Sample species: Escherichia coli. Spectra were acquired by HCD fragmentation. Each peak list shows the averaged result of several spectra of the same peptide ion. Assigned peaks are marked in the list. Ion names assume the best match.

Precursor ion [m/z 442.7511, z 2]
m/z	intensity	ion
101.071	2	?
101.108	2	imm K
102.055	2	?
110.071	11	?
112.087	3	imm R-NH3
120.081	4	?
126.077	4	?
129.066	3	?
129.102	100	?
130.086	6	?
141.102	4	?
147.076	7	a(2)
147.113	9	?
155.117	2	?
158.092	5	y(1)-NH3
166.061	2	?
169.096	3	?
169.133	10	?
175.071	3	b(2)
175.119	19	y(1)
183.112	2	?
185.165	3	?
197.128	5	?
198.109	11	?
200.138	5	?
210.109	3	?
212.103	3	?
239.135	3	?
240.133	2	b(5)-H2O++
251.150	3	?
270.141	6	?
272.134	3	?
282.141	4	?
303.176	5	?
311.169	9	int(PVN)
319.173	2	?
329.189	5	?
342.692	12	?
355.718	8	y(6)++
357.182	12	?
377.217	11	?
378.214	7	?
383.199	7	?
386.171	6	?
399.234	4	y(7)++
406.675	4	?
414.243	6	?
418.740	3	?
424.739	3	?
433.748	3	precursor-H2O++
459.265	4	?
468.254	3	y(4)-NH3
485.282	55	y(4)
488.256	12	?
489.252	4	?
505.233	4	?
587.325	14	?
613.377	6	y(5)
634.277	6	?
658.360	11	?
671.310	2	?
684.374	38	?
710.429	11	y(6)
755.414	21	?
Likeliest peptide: SSPKPVNR
Certainty: very strong, 99%
PTMs: none
Chemical formula: C37H65N13O12
Monoisotopic mass: 883.4876 Da
Bond coverage: 5 of 7
Taxon: Escherichia coli
Order not shown by the fragments: P5-N7